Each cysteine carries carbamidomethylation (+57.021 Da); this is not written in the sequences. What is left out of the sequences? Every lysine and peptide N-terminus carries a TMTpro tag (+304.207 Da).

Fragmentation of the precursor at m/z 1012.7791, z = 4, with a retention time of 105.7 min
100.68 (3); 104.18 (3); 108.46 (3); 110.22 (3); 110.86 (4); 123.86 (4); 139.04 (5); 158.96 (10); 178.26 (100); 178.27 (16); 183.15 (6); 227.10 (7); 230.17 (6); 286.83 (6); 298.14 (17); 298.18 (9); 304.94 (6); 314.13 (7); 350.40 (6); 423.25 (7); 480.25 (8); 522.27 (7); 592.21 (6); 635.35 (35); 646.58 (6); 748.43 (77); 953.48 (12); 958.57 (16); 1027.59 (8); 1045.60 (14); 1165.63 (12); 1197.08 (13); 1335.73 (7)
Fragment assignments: [(953.48, "y5"), (1165.63, "y7"), (1335.73, "y9"), (1197.08, "y18 2+"), (522.27, "b2"), (635.35, "b3"), (748.43, "b4"), (958.57, "b6"), (1045.60, "b7"), (1027.59, "b7-H2O"), (227.10, "int PE"), (298.14, "int PEA"), (298.18, "int PIS"), (314.13, "int SPE")]
Sequence: CGLLPISPEALSLGDVAYHDYHGILVDEEEK, 90%
Elemental formula: C169[13C]14H285N39[15N]4O57S; Theoretical neutral mass: 4047.0796 Da; Precursor error: +1.9 ppm; Share of listed intensity explained: 54%; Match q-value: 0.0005; Source protein: Alpha-adducin (Add1, Q9QYC0); Residues: 253-283

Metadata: In terms of species, the sample is from Mus musculus. Conditions of this sample: material: heart. Protease used: trypsin. Measured on Orbitrap Fusion Lumos (HCD).